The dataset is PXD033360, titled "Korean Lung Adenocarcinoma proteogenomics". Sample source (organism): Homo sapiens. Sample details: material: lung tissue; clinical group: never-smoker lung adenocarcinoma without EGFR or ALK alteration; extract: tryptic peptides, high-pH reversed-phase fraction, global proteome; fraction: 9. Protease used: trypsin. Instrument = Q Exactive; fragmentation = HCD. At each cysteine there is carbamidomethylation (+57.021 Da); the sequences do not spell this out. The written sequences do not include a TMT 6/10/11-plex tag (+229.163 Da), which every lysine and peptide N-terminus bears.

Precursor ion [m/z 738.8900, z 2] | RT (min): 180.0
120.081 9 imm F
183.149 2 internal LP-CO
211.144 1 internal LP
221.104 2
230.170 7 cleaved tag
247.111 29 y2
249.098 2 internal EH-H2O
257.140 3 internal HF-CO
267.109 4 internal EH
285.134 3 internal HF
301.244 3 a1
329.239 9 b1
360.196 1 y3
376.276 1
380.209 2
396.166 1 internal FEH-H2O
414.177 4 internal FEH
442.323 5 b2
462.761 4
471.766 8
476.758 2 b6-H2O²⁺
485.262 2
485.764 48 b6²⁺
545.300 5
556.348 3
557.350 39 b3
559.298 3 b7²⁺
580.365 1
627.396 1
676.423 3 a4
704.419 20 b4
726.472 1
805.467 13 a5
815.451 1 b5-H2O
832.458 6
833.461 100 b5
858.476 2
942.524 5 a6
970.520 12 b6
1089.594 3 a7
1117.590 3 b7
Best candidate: VLDFEHFLPM
Probability: 99%
Other contenders: none in contention
PTMs: only the fixed ones
Elemental formula: C68[13C]4H106N13[15N]O17S
Error: -2.1 ppm
Intensity explained: 90%
Protein: Myosin light polypeptide 6 (MYL6, P60660)
Protein positions: 64-73
Measured neutral mass: 1475.765 Da